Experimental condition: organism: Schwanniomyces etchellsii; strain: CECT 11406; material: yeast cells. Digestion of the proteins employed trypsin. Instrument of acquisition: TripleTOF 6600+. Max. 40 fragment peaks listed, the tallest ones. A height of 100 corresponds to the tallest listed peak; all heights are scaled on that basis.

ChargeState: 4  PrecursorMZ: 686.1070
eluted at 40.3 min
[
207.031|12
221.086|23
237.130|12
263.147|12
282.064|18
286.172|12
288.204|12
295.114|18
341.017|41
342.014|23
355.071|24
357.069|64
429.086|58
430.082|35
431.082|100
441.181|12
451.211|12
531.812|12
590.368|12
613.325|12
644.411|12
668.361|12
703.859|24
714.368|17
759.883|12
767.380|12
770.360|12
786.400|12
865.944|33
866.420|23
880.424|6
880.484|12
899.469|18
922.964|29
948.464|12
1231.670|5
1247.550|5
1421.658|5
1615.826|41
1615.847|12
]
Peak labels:
948.464  y_7
759.883  y_13^2
1615.826  y_14 +P
865.944  y_15^2 +D
286.172  b_3 +LTA
714.368  b_7
767.380  b_8-H2O
880.484  b_9-H2O
Sequence: LTADALEAILDPIASIADSTRYEHR, probability 90%
PTMs: none
Formula: C119H193N33O41
Monoisotopic mass: 2740.4032 Da
Error: -1.6 ppm
Observed mass: 2740.399 Da